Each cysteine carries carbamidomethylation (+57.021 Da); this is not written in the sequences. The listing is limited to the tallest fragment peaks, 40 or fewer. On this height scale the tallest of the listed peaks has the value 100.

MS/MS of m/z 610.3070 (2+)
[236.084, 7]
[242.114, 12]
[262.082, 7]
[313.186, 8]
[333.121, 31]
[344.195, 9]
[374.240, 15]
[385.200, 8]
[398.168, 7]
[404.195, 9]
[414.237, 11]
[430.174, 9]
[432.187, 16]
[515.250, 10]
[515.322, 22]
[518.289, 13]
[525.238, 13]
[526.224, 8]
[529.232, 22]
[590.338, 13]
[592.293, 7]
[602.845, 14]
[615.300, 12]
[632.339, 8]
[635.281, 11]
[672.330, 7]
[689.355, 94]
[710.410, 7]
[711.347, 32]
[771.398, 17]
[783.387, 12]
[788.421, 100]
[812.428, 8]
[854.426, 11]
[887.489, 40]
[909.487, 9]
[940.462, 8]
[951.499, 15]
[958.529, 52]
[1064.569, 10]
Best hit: TCAVVGNSGNLK
Confidence: near certain
Modifications: only the fixed ones
Bond coverage: 7 of 11
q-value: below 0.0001
Precursor neutral mass: 1218.599 Da
Residues whose order the peaks leave open: T1-C2, S8-G9, N10-K12
Fragment ions: 788.421: y8, 689.355: y7, 958.529: y10, 887.489: y9, 333.121: b3, 771.398: y8-NH3, 432.187: b4, 374.240: y3, 518.289: y5, 615.300: y6-NH3, 414.237: y4-NH3, 404.195: a4, 632.339: y6, 262.082: b2, 672.330: y7-NH3

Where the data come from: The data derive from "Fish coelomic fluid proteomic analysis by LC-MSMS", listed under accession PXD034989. Digestion enzyme: trypsin. Measured on timsTOF Pro.